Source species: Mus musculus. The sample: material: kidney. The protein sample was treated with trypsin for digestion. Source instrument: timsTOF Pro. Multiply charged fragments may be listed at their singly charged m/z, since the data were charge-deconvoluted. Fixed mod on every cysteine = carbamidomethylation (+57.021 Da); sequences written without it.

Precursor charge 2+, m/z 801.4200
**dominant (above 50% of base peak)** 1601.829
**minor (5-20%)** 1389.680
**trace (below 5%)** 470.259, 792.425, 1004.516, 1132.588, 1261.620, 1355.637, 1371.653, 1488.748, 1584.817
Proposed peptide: LVQEQGSHSK(hib)FQK, probability 0.40
Precursor neutral mass: 1600.825 Da
Matched peaks:
precursor	1601.829
y11	1389.680
y8	1004.516
y12	1488.748
y10	1261.620
y9	1132.588
b4	470.259